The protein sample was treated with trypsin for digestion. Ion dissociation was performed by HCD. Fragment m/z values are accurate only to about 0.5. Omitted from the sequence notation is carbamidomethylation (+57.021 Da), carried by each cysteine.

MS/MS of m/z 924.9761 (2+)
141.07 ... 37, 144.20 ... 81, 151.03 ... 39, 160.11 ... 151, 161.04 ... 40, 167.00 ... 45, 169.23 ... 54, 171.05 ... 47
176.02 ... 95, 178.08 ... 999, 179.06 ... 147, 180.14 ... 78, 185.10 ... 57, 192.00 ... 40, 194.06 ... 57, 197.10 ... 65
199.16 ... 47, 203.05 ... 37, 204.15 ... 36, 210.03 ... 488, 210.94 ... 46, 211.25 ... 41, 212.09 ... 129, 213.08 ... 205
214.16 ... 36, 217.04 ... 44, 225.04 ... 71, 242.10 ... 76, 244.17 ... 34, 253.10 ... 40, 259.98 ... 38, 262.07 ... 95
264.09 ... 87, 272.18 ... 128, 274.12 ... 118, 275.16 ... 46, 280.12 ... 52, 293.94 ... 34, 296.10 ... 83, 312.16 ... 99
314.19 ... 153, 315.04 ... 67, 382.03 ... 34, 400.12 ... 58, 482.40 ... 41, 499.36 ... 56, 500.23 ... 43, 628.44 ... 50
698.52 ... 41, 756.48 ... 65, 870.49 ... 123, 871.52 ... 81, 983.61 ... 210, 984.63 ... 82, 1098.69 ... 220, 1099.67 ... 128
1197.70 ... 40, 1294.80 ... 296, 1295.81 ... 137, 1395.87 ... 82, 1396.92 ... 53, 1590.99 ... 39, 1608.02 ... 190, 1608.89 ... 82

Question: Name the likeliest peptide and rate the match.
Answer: LQPDTPVDINQENIPR [99%]

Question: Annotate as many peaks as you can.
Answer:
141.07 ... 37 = n/a, 144.20 ... 81 = n/a, 151.03 ... 39 = n/a, 160.11 ... 151 = n/a, 161.04 ... 40 = n/a, 167.00 ... 45 = n/a, 169.23 ... 54 = n/a, 171.05 ... 47 = n/a
176.02 ... 95 = n/a, 178.08 ... 999 = n/a, 179.06 ... 147 = n/a, 180.14 ... 78 = n/a, 185.10 ... 57 = n/a, 192.00 ... 40 = n/a, 194.06 ... 57 = n/a, 197.10 ... 65 = n/a
199.16 ... 47 = n/a, 203.05 ... 37 = n/a, 204.15 ... 36 = n/a, 210.03 ... 488 = n/a, 210.94 ... 46 = n/a, 211.25 ... 41 = n/a, 212.09 ... 129 = n/a, 213.08 ... 205 = n/a
214.16 ... 36 = n/a, 217.04 ... 44 = n/a, 225.04 ... 71 = n/a, 242.10 ... 76 = n/a, 244.17 ... 34 = n/a, 253.10 ... 40 = n/a, 259.98 ... 38 = n/a, 262.07 ... 95 = n/a
264.09 ... 87 = n/a, 272.18 ... 128 = y2, 274.12 ... 118 = n/a, 275.16 ... 46 = n/a, 280.12 ... 52 = n/a, 293.94 ... 34 = n/a, 296.10 ... 83 = n/a, 312.16 ... 99 = n/a
314.19 ... 153 = n/a, 315.04 ... 67 = n/a, 382.03 ... 34 = n/a, 400.12 ... 58 = n/a, 482.40 ... 41 = y4-17, 499.36 ... 56 = y4, 500.23 ... 43 = n/a, 628.44 ... 50 = y5
698.52 ... 41 = y12^2, 756.48 ... 65 = y6, 870.49 ... 123 = y7, 871.52 ... 81 = y7 iso1, 983.61 ... 210 = y8, 984.63 ... 82 = y8 iso1, 1098.69 ... 220 = y9, 1099.67 ... 128 = y9 iso1
1197.70 ... 40 = y10, 1294.80 ... 296 = y11, 1295.81 ... 137 = y11 iso1, 1395.87 ... 82 = y12, 1396.92 ... 53 = y12 iso1, 1590.99 ... 39 = y14-17, 1608.02 ... 190 = y14, 1608.89 ... 82 = y14 iso1

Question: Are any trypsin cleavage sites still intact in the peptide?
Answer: Missed sites: 0.

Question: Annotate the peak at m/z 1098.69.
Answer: The identity of the m/z 1098.69 peak is y9: the last 9 residues (DINQENIPR), charge 1+.

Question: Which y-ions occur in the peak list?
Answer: y2, y4, y5, y6, y7, y8, y9, y10, y11, y12 and y14.